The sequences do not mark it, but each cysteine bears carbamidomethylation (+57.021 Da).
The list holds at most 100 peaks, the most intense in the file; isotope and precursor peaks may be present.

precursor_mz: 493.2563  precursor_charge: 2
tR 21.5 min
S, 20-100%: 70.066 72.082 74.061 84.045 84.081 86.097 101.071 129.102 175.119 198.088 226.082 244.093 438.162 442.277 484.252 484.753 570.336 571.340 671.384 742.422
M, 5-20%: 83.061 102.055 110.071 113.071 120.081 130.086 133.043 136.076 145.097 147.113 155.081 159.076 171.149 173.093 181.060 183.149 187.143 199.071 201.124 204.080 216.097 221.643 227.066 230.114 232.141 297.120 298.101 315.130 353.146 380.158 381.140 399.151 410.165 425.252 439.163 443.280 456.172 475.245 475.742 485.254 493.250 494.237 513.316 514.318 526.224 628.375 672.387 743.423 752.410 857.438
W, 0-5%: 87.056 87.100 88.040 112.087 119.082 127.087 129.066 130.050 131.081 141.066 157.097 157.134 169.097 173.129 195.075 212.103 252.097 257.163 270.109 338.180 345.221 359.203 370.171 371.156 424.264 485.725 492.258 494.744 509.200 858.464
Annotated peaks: {"175.119": "y1", "232.141": "y2", "345.221": "y3", "442.277": "y4", "513.316": "y5", "257.163": "y5++", "570.336": "y6", "671.384": "y7", "742.422": "y8", "244.093": "b2", "315.130": "b3", "424.264": "y4-H2O", "425.252": "y4-NH3", "226.082": "b2-H2O", "227.066": "b2-NH3", "297.120": "b3-H2O", "298.101": "b3-NH3", "399.151": "b4-NH3", "456.172": "b5-NH3", "526.224": "b6-H2O", "101.071": "a1", "216.097": "a2", "484.252": "prec-H2O++", "129.066": "internal-GA", "131.081": "internal-TG-CO", "141.066": "internal-TG-H2O", "145.097": "internal-AT-CO", "155.081": "internal-AT-H2O", "159.076": "internal-TG", "169.097": "internal-AP", "173.093": "internal-AT", "212.103": "internal-ATG-H2O", "230.114": "internal-ATG", "70.066": "imm. P", "74.061": "imm. T", "84.045": "imm. Q-NH3", "86.097": "imm. L/I", "88.040": "imm. D", "112.087": "imm. R-NH3", "87.100": "imm. L/I M+1", "443.280": "y4 M+1", "484.753": "prec-H2O++ M+1", "485.254": "prec-H2O++ M+2", "514.318": "y5 M+1", "571.340": "y6 M+1", "672.387": "y7 M+1", "743.423": "y8 M+1"}
Likeliest peptide: QDATGAPIGR, confident, 99%
Modified residues: none | Theoretical neutral mass: 984.4989 Da | Matched intensity: 67% | Measured neutral mass: 984.498 Da | Residues the ladder does not order: Q1-D2

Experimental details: This sample is of Giardia lamblia ATCC 50803 origin. The sample: material: trophozoite cells; medium: TYI-S-33; strain: WB-C6; genotype: parental, metronidazole sensitive. Peptides were generated by digestion with trypsin. MS2 spectra: HCD, acquired on Q Exactive Plus.